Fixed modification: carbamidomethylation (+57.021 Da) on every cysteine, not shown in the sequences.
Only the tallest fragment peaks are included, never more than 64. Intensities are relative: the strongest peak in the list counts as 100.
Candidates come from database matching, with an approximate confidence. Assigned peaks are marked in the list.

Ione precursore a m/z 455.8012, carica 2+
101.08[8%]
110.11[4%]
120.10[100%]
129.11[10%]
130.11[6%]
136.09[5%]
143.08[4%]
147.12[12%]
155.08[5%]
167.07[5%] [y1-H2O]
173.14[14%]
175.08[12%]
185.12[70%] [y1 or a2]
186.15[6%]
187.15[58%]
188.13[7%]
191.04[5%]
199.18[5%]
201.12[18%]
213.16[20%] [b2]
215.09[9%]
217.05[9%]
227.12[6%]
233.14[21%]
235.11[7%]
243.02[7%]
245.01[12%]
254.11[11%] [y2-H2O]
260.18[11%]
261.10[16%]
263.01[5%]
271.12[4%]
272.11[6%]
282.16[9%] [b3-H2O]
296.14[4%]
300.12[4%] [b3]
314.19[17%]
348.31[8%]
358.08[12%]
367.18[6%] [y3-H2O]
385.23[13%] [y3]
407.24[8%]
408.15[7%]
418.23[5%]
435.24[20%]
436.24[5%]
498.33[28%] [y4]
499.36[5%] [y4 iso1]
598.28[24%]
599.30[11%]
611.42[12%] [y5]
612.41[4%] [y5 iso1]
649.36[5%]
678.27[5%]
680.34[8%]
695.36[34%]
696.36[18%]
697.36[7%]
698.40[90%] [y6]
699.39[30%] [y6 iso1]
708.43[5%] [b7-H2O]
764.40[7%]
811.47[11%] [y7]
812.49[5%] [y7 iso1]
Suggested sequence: VLSILISR[+10.0083]
How sure: near certain, 99%
Mods: a heavy SILAC label on R8
Molecular formula: C35[13C]6H77N7[15N]4O11
Precursor error: -0.9 ppm
Share of listed intensity explained: 35%
Cleavages seen: 5 of 7
Protein: Serine/threonine-protein phosphatase 6 regulatory subunit 3 (PPP6R3, Q5H9R7)
Organism: Homo sapiens
Neutral mass: 909.588 Da

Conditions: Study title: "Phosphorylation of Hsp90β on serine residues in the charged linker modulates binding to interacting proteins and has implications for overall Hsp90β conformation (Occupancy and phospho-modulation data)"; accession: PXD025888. Origin (species): Homo sapiens. Instrument of acquisition: Orbitrap Fusion. Fragment masses are of low resolution, good to about 0.5 m/z.